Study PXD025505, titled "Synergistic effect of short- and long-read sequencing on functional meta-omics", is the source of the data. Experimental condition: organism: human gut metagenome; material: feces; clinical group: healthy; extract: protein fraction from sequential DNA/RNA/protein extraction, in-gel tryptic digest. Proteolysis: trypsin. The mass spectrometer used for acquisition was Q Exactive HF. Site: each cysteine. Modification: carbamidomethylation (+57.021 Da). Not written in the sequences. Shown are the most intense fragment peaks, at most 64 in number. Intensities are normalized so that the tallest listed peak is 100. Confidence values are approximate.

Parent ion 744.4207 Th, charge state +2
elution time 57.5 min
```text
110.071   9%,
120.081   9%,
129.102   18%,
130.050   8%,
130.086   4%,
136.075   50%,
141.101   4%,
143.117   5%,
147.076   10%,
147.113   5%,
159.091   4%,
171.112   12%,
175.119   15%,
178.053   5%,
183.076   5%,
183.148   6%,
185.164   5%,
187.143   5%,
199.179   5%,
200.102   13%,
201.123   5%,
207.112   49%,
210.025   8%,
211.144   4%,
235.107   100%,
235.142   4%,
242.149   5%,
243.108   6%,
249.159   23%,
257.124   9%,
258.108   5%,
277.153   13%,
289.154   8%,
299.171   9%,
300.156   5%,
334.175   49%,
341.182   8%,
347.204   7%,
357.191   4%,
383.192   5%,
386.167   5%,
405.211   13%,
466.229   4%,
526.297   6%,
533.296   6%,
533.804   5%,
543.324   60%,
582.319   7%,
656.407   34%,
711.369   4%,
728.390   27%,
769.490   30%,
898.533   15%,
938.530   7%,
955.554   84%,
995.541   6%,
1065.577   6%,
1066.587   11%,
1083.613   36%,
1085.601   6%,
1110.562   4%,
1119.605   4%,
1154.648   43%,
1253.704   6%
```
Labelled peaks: y1+ +R (175.119), y3+ +AT (347.204), y5+ +PV (543.324), y6+ +L (656.407), y8+ +E[Methyl]V (898.533), y9+ +G (955.554), y10+ +Q (1083.613), y11+ +A (1154.648), b2+ +AY (235.107), b3+ +V (334.175), b4+ +A (405.211), y5-NH3+ (526.297), y9-NH3+ (938.530), y10-NH3+ (1066.587), a2+ (207.112), internal VA-CO (143.117), internal VA (171.112), internal LP-CO (183.148), internal AQ (200.102), internal LP (211.144), internal AQG (257.124), internal VAQ (299.171), internal GE[Methyl]V (300.156), Imm-Y (136.075)
Proposed sequence: AYVAQGE[Methyl]VLPVATR 0.30; or other 0.70
Precursor neutral mass: 1486.827 Da